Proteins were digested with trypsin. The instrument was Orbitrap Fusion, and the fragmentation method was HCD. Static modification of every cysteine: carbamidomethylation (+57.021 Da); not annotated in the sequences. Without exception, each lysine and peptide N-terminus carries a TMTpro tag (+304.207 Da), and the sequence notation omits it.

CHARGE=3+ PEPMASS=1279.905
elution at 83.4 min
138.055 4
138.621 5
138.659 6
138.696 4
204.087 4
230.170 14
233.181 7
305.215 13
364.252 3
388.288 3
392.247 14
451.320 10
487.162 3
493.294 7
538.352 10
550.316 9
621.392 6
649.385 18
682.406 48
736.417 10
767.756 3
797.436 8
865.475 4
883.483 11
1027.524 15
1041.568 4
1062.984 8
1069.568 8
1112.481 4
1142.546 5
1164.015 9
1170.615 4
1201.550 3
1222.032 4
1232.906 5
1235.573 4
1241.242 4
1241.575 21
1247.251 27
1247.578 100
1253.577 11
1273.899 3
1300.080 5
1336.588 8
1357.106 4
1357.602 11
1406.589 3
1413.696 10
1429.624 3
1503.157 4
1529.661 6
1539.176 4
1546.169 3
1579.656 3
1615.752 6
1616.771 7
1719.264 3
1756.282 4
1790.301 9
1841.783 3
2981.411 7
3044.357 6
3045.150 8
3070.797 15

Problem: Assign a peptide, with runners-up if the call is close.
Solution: STGVSFWTQDSDENEQERQS[Phospho]DTEDGSSK
Reliability: 98%

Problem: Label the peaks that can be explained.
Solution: 451.320 y1 | 538.352 y2 | 682.406 y4 | 797.436 y5 | 1027.524 y7 | 1142.546 y8 | 392.247 b1 | 493.294 b2 | 550.316 b3 | 649.385 b4 | 736.417 b5 | 883.483 b6 | 1069.568 b7 | 1170.615 b8 | 1413.696 b10 | 1615.752 b12 | 1062.984 y16-H3PO4++ | 1164.015 y18-H3PO4++ | 1546.169 y24-H3PO4++ | 865.475 b6-H2O | 1357.106 b21-H3PO4++ | 1529.661 b24-H3PO4++ | 364.252 a1 | 621.392 a4 | 1041.568 a7 | 1247.251 prec-H3PO4+++ | 1273.899 prec-H2O+++ | 305.215 whole tag | 1247.578 prec-H3PO4+++ M+1 | 1357.602 b21-H3PO4++ M+1